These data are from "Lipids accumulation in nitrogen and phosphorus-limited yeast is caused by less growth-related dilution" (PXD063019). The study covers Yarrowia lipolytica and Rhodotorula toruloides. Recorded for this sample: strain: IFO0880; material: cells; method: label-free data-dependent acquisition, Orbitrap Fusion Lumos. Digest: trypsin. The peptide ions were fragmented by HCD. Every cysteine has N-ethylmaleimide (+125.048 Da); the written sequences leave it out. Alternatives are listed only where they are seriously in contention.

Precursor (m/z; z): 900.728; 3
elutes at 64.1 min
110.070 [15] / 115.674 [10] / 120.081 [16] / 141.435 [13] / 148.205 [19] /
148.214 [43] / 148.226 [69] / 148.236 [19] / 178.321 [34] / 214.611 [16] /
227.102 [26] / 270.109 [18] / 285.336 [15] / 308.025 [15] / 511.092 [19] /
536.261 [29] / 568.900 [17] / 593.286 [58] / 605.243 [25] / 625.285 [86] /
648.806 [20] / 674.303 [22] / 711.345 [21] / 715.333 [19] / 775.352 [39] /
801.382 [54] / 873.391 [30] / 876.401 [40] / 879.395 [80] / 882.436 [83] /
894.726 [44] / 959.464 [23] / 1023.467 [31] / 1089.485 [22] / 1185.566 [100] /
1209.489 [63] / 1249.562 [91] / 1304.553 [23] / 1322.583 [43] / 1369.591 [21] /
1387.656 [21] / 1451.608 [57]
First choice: EIESHFM(ox)DFGLEPEFTTHNTM(ox)R
Conf.: probable, 90%
Alternative assignments: -
Molecular formula: C117H170N30O40S2
Bond coverage: 6 of 21
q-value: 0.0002
Neutral mass: 2699.162 Da
Peak assignments:
m/z 674.303: y5
m/z 775.352: y6
m/z 876.401: y7
m/z 1023.467: y8
m/z 1249.562: y10
m/z 625.285: y10++
m/z 1209.489: b10
m/z 605.243: b10++
m/z 1451.608: b12
m/z 959.464: y8-CH4SO
m/z 1185.566: y10-CH4SO
m/z 593.286: y10-CH4SO++
m/z 1304.553: b11-H2O
m/z 879.395: parent-CH4SO+++
m/z 894.726: parent-H2O+++
m/z 110.070: imm(H)
m/z 120.081: imm(F)